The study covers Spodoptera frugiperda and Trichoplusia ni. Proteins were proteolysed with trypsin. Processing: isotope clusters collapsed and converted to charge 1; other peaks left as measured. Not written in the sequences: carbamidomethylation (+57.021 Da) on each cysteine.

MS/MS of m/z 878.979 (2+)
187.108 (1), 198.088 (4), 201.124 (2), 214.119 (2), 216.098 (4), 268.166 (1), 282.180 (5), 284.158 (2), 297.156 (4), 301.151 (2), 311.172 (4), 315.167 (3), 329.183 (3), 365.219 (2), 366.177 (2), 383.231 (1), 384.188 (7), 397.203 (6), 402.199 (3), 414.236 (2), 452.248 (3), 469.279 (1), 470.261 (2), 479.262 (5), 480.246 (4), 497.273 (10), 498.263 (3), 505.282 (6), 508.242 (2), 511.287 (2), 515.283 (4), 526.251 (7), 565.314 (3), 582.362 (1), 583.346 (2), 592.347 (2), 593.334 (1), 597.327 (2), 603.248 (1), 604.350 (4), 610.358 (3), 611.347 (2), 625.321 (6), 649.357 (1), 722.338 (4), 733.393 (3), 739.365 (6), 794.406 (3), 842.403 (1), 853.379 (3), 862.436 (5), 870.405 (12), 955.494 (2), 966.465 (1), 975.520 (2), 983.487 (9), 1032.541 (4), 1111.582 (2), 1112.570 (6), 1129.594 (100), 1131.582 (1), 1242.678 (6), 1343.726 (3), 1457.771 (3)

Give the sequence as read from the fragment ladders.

Taking the precursor at m/z 878.979 with its charge of 2+, we get a neutral mass of 1755.943 Da.

Starting from water plus a proton (19.018), the y series reads from the C-terminus:
y? 505.282: +486.264 = a gap (residues unknown)
y? 604.350: +99.068 = V
y? 733.393: +129.043 = E
y? 862.436: +129.043 = E
y? 975.520: +113.084 = L/I
y? 1032.541: +57.021 = G
y? 1129.594: +97.053 = P
y? 1242.678: +113.084 = L/I
y? 1343.726: +101.048 = T
y? 1457.771: +114.045 = N
Between the last y ion and the whole peptide (MH+): 299.18 = a gap that fits L/I + W (order open)

b series from the N-terminal end, starting value H+ (1.007):
b2 201.124: +200.117 = a gap that fits L/I + S, or T + V (order open)
b4 414.236: +213.112 = a gap that fits G + R, or N + V (order open)
b5 515.283: +101.047 = T

Joining the ladders at b 201.124 and y 1457.771: 99.06 = V

What the steps support is [gap 200.117]VNTLPGLEEV[gap 486.264]; they leave the rest open. Each L may be isoleucine.

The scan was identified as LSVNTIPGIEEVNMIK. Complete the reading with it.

Gap 200.117 -> LS (200.116)
Gap 486.264 -> NMIK (486.262)
Its calculated mass is 1755.944 Da, and the precursor gives 1755.943.

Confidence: 0.99
Assignments: 187.108 [int(SV)]; 198.088 [int(NT-H2O)]; 201.124 [b2]; 214.119 [int(VN)]; 216.098 [int(NT)]; 268.166 [int(IPG)]; 282.180 [b3-H2O]; 297.156 [int(VNT-H2O)]; 301.151 [int(SVN)]; 311.172 [int(NTI-H2O)]; 315.167 [int(VNT)]; 329.183 [int(NTI)]; 402.199 [int(SVNT)]; 414.236 [b4]; 479.262 [y8-H2O++]; 497.273 [b5-H2O]; 505.282 [y4]; 515.283 [b5]; 526.251 [int(PGIEE)]; 604.350 [y5]; 610.358 [b6-H2O]; 611.347 [b6-NH3]; 625.321 [int(PGIEEV)]; 733.393 [y6]; 862.436 [y7]; 975.520 [y8]; 1032.541 [y9]; 1111.582 [y10-H2O]; 1112.570 [y10-NH3]; 1129.594 [y10]; 1242.678 [y11]; 1343.726 [y12]; 1457.771 [y13]